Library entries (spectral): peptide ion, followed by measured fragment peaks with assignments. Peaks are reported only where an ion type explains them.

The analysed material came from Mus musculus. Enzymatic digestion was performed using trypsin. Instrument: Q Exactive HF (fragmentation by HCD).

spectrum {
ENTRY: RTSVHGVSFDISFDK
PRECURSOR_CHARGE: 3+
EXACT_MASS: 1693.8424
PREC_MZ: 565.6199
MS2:
110.072[999] Imm-H
120.081[391] Imm-F
129.102[559] y1-H2O
130.086[300] y1-NH3
147.113[532] y1
201.123[305] int IS
235.108[101] int SF
244.130[117] y2-H2O
262.140[198] y2
291.161[547] b5 2+
319.672[856] b6 2+
350.134[116] int SFD
369.207[162] b7 2+
403.716[155] b8-H2O 2+
409.208[114] y3
412.724[150] b8 2+
416.263[167] a4
444.257[562] b4
496.240[256] y4
543.768[441] b10 2+
581.315[174] b5
609.325[125] y5
626.311[77] y11 2+
634.818[128] b12-H2O 2+
638.335[129] b6
724.347[125] y6
958.456[297] y8
1114.537[131] y10
}
How sure: almost certain, 99%

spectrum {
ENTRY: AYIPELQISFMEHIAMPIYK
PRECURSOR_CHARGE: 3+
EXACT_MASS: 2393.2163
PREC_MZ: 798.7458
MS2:
110.072[105] Imm-H
120.081[77] Imm-F
129.102[112] y1-H2O
130.087[74] y1-NH3
136.076[384] Imm-Y
147.113[168] y1
183.149[90] int IP-CO
199.108[203] int PE-CO
207.113[811] a2
211.144[88] int IP
227.102[472] int PE
235.108[999] b2
242.150[134] int LQ
292.165[50] y2-H2O
310.176[328] y2
340.187[249] int IPE
348.192[82] b3
374.209[46] int YIP
468.245[283] int PELQ
486.771[48] y8 2+
520.313[425] y4
581.328[112] int PELQI
651.354[99] y5
683.018[96] y17 3+
683.351[213] y17 3+ M+1
722.391[197] y6
733.860[72] y12 2+
734.362[76] y12 2+ M+1
790.397[72] y13 2+
790.906[100] y13 2+ M+1
835.478[90] y7
845.926[58] y14-NH3 2+
846.422[69] y14-NH3 2+ M+1
854.430[48] y14 2+
910.979[81] y15 2+
911.478[148] b8-NH3
972.534[93] y8
1024.027[85] y17 2+
1101.587[51] y9
1232.614[65] y10
1466.719[134] y12
1467.716[140] y12 M+1
1579.808[48] y13
}
How sure: almost certain, 99%

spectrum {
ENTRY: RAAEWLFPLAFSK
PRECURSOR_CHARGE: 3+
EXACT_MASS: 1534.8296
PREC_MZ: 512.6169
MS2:
120.081[999] Imm-F
129.102[94] y1-H2O
130.086[49] y1-NH3
147.113[100] y1
159.092[56] Imm-W
183.149[104] int PL-CO
185.126[28] int LA
211.144[106] int PL
216.136[28] y2-H2O
234.144[76] y2
282.181[177] int PLA
299.178[27] b3
331.697[224] y6 2+
381.213[98] y3
428.223[186] b4
429.246[75] int FPLA
452.247[172] y4
565.328[82] y5
586.305[81] a5
614.305[524] b5
662.386[500] y6
699.392[205] a6
727.388[537] b6
809.453[111] y7
846.462[74] a7
874.455[63] b7
}
How sure: almost certain, 99%